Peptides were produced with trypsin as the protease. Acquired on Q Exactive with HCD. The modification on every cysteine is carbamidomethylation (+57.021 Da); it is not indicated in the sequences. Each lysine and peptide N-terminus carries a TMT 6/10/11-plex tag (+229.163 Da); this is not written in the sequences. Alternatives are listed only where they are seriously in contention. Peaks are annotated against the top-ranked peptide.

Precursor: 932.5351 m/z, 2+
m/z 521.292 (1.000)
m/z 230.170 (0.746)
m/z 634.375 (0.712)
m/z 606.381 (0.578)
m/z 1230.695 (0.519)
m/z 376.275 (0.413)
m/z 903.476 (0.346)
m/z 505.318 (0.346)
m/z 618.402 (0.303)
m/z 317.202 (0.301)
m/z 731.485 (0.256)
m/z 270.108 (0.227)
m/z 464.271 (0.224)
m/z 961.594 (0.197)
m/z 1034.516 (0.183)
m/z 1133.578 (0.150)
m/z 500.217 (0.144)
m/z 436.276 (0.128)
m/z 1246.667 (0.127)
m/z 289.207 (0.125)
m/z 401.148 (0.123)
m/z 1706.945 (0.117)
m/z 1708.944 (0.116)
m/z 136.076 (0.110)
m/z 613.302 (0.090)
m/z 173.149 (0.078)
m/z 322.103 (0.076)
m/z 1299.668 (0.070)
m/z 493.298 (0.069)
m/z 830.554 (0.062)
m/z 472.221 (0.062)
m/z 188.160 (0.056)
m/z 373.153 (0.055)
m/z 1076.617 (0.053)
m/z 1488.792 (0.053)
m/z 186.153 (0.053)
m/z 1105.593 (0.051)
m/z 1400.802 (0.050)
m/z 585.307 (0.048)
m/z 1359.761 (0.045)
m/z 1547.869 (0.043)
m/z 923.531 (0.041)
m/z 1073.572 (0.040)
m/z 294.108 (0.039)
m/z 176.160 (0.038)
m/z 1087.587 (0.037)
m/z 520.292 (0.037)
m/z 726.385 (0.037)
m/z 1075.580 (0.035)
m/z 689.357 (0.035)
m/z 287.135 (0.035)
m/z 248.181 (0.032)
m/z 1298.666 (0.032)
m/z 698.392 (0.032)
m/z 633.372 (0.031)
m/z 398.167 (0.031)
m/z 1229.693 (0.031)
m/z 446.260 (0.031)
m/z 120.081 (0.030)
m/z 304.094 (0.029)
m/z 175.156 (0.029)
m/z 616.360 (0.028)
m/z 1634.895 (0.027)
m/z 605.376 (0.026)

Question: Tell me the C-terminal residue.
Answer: K, lysine.

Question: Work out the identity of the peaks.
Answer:
- b3, 521.29
- tag ion, 230.17
- b4, 634.38
- a4, 606.38
- y9, 1230.70
- y1, 376.28
- b7, 903.48
- y2, 505.32
- y3, 618.40
- b1, 317.20
- y4, 731.49
- internal-PGD, 270.11
- b2, 464.27
- y6, 961.59
- b8, 1034.52
- b9, 1133.58
- internal-PGDMV, 500.22
- a2, 436.28
- b10, 1246.67
- a1, 289.21
- internal-PGDM, 401.15
- internal-PGDMVL, 613.30
- a3, 493.30
- y5, 830.55
- y7, 1076.62
- b12, 1488.79
- a9, 1105.59
- y11, 1400.80
- b11, 1359.76
- y12, 1547.87
- precursor-H2O 2+, 923.53
- b2-H2O, 446.26
- Imm-F, 120.08
- internal-GDM, 304.09
- b4-H2O, 616.36

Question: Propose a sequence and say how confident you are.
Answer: SFGLPGDMVLLEK
Match confidence: very high
Alternatives: -

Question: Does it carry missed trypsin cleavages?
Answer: None.

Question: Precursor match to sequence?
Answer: Referenced to the computed m/z of 932.5364, the error is -1.3 ppm.

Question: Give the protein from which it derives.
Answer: Laminin subunit alpha-3 (LAMA3, Q16787), residues 1542 to 1554.

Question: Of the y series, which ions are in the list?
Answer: y1, y2, y3, y4, y5, y6, y7, y9, y11 and y12.